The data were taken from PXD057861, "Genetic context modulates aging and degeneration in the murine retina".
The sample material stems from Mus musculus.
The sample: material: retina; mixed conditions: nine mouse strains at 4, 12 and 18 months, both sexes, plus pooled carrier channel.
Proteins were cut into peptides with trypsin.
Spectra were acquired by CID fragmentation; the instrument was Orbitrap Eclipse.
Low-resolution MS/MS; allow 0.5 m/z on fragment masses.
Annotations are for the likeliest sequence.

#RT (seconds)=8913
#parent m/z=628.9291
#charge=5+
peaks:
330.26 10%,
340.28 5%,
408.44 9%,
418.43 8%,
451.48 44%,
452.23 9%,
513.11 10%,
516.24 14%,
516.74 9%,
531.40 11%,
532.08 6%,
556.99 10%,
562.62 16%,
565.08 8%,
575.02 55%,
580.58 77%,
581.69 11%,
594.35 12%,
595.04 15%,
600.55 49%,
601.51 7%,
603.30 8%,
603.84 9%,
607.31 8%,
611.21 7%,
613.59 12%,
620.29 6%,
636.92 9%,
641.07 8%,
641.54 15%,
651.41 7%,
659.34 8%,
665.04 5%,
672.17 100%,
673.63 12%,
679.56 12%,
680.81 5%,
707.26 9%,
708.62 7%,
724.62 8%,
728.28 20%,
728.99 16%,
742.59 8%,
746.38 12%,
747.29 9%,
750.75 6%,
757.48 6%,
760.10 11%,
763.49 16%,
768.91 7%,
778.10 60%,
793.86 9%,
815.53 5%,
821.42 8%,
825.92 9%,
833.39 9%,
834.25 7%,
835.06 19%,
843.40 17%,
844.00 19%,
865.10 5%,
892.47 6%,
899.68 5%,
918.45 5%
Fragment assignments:
b1+: 418.43
y1+: 451.48
b2+: 531.40
b8++: 575.02
y2+: 580.58
y2+ M+1: 581.69
b3-H2O+: 641.54
y9++: 672.17
y3+: 679.56
b11++: 742.59
b12++: 778.10
b5-H2O+: 815.53
Candidate sequences: {"[+304.2071]-ILQSSSEVGYDAMLGDFVNMVEK[+304.2071]": "near certain"}
Modified residues: a TMTpro tag on the N-terminus and a TMTpro tag on K23
Matched intensity: 43%
Bond coverage: 9 of 22
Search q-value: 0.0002
Protein match: 60 kDa heat shock protein, mitochondrial (Hspd1, P63038)
Taxon: Mus musculus
Measured neutral mass: 3139.609 Da